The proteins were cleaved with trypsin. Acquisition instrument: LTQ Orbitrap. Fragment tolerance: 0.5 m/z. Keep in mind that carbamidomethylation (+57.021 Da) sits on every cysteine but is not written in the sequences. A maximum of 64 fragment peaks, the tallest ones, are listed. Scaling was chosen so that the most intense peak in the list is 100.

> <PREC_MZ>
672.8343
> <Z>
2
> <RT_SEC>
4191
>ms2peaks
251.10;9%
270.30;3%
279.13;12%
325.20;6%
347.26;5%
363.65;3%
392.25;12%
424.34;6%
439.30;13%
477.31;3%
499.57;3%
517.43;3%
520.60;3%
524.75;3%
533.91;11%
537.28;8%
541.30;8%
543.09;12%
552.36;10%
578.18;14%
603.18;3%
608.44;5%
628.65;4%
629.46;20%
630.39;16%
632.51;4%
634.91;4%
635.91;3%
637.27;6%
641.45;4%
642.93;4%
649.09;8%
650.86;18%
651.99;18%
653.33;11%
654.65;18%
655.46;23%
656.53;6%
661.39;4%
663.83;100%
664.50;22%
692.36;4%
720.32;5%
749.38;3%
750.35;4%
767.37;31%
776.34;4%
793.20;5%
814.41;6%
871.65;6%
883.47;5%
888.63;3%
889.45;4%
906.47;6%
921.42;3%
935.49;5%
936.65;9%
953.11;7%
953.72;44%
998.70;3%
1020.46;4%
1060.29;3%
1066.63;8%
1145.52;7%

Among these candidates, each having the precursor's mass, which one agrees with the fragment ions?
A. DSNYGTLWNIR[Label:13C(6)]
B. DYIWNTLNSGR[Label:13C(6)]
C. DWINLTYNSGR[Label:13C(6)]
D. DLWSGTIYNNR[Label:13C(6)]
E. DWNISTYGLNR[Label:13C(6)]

Answer: B
b and y ions matched to peaks: 1 for A, 16 for B, 4 for C, 1 for D and 1 for E.

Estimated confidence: confident
Fragment matches: 251.10: a2, 279.13: b2, 325.20: y3, 392.25: b3, 439.30: y4, 477.31: y8^2, 533.91: y9^2, 552.36: y5, 578.18: b4, 653.33: y6, 663.83: prec-H2O^2, 692.36: b5, 749.38: y7-H2O, 750.35: y7-NH3, 767.37: y7, 776.34: b6-NH3, 889.45: b7-NH3, 906.47: b7, 935.49: y8-H2O, 953.72: y8, 1020.46: b8, 1066.63: y9